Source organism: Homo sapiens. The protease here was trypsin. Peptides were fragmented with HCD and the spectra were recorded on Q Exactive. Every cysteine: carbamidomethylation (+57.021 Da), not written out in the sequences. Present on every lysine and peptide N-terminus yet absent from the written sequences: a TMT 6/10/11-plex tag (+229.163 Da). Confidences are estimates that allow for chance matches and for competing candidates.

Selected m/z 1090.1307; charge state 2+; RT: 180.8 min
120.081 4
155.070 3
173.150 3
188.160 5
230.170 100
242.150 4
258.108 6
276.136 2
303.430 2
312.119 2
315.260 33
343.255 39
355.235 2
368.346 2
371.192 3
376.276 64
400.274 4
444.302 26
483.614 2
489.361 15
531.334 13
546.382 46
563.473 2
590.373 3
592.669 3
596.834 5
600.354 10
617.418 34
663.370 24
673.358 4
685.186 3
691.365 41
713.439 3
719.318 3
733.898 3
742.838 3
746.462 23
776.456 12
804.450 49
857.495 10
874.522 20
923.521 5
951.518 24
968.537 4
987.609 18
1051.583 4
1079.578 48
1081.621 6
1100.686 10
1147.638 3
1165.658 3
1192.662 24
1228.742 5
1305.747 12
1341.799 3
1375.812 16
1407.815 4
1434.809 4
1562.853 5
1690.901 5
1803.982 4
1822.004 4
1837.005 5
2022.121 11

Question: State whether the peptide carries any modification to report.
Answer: No reportable modification.

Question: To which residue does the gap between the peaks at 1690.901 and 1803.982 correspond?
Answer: With a residue mass of 113.084, leucine or isoleucine (L/I) matches the gap of 113.081.

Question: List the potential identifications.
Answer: ITSCIFQLLQEAGIK - confident, 99%

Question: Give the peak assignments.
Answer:
120.08  imm F
230.17  cleaved tag
242.15  internal QL
258.11  internal QE
276.14  internal FQ
315.26  a1
343.26  b1
355.24  internal QLL
371.19  internal LQE
376.28  y1
444.30  b2
489.36  y2
531.33  b3
546.38  y3
617.42  y4
663.37  a4
673.36  b4-H2O
691.37  b4
746.46  y5
776.46  a5
804.45  b5
857.50  y6-NH3
874.52  y6
923.52  a6
951.52  b6
987.61  y7
1051.58  a7
1079.58  b7
1081.62  prec-NH3^2
1100.69  y8
1192.66  b8
1228.74  y9
1305.75  b9
1375.81  y10
1562.85  b11
1690.90  b13
1803.98  b14
1837.01  y14

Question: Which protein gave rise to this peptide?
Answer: Bifunctional phosphoribosylaminoimidazole carboxylase/phosphoribosylaminoimidazole succinocarboxamide synthetase (PAICS, P22234), residues 60 to 74.

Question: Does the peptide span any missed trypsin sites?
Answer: No site was missed.

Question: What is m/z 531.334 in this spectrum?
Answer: The peak at m/z 531.334 belongs to b3, i.e. the first 3 residues (ITS), charge 1+.

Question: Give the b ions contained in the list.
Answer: b1, b2, b3, b4, b5, b6, b7, b8, b9, b11, b13 and b14.